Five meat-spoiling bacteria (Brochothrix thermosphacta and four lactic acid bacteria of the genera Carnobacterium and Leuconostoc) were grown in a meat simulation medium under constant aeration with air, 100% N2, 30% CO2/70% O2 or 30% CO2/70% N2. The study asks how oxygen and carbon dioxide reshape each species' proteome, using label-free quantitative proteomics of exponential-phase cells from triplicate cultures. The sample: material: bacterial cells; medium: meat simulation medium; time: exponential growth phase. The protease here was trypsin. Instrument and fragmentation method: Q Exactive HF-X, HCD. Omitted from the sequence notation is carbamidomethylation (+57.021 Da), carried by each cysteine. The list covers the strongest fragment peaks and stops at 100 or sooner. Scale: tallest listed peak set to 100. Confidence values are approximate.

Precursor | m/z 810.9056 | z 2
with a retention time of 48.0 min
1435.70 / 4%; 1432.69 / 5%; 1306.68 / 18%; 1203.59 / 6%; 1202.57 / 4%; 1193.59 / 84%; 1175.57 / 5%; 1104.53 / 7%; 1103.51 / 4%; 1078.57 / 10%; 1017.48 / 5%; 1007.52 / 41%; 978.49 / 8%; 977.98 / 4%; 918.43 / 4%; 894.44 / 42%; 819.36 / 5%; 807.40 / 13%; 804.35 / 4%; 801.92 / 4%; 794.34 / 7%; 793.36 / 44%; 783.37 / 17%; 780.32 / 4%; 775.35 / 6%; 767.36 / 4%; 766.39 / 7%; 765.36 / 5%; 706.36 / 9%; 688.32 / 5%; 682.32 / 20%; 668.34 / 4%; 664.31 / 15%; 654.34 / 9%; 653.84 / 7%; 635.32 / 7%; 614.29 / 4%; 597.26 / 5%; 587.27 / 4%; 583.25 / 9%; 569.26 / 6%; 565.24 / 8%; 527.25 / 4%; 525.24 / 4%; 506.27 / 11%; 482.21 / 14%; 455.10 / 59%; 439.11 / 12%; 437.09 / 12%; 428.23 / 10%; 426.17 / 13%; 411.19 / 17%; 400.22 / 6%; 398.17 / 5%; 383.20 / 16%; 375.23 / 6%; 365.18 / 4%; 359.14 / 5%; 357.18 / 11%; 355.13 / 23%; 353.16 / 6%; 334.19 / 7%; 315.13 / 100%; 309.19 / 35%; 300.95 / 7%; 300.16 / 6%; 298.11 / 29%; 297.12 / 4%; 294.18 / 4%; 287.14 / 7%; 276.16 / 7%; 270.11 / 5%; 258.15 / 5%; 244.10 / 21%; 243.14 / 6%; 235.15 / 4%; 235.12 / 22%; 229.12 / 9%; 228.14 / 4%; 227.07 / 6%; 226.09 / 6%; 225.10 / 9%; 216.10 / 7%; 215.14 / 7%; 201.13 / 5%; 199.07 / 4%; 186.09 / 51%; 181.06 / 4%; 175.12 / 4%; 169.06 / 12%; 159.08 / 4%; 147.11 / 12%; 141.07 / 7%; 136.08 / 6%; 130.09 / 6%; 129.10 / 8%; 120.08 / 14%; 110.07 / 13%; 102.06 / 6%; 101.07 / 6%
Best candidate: ANELN(+0.98)ALSTAEMVEK, secure
PTMs: deamidation on N5 | Monoisotopic mass: 1619.7713 Da | Share of listed intensity explained: 54% | Bonds covered: 13 of 14 | Protein: Large ribosomal subunit protein uL29 (rpmC, A0AAW9K7R5) | Protein positions: 3-17 | Organism: Carnobacterium maltaromaticum | Observed mass: 1619.797 Da | Stretches of unproven order: A1-N2
Annotated peaks: 147.11 is y1; 276.16 is y2; 375.23 is y3; 506.27 is y4; 635.32 is y5; 706.36 is y6; 807.40 is y7; 894.44 is y8; 1007.52 is y9; 1078.57 is y10; 1193.59 is y11; 1306.68 is y12; 653.84 is y12²⁺; 1435.70 is y13; 186.09 is b2; 315.13 is b3; 428.23 is b4; 614.29 is b6; 129.10 is y1-H2O; 130.09 is y1-NH3; 258.15 is y2-H2O; 1175.57 is y11-H2O; 766.39 is y14-H2O²⁺; 169.06 is b2-NH3; 297.12 is b3-H2O; 298.11 is b3-NH3; 411.19 is b4-NH3; 525.24 is b5-H2O; 597.26 is b6-NH3; 287.14 is a3; 400.22 is a4; 201.13 is int. LS; 215.14 is int. EL-CO; 216.10 is int. NE-CO; 226.09 is int. NE-H2O; 229.12 is int. LN(+0.98); 243.14 is int. EL; 244.10 is int. NE; 300.16 is int. LN(+0.98)A; 357.18 is int. NEL; 102.06 is E immonium; 654.34 is y12²⁺ isotope